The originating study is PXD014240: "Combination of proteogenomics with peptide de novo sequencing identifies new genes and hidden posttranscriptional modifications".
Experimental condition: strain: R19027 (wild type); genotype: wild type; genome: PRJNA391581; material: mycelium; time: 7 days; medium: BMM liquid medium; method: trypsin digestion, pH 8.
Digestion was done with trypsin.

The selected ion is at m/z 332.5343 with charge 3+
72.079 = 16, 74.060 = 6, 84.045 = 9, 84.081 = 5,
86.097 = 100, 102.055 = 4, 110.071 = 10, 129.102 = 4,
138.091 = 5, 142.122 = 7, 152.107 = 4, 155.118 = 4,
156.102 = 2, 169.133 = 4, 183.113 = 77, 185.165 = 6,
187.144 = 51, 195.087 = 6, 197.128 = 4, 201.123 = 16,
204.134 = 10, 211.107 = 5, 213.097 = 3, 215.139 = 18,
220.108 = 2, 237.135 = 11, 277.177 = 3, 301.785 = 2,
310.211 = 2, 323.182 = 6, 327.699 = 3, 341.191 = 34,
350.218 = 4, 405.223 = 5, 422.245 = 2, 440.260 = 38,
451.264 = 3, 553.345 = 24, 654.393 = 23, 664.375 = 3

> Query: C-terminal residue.
The residue is lysine (K).

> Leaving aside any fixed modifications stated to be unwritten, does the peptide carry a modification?
No, there is none to report.

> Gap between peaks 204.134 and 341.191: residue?
Gap 137.057: histidine (H), residue mass 137.059.

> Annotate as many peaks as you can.
74.060 y_1(2+)
204.134 y_2
341.191 y_3
440.260 y_4
553.345 y_5
277.177 y_5(2+)
654.393 y_6
327.699 y_6(2+)
129.102 y_1-H2O
323.182 y_3-H2O
211.107 b_2-H2O
102.055 a_1
201.123 a_2
187.144 internal LT-CO
195.087 internal HG
197.128 internal LT-H2O
215.139 internal LT
237.135 internal VH
350.218 internal LVH
451.264 internal TLVH
72.079 immonium V
84.045 immonium E-H2O
84.081 immonium K-NH3
86.097 immonium L/I
110.071 immonium H

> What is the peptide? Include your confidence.
EVLTLVHGK [very high]

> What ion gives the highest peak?
The peak at m/z 86.097 is assigned to immonium L/I, which represents the immonium ion of leucine or isoleucine.

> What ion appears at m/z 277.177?
The peak at m/z 277.177 is assigned to y_5(2+), which represents the last 5 residues (LVHGK), charge 2+.

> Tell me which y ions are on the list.
y1, y2, y3, y4, y5 and y6.

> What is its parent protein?
Major facilitator superfamily (MFS) profile domain-containing protein (SMACR_03597, A0A8S9A611), residues 218 to 226.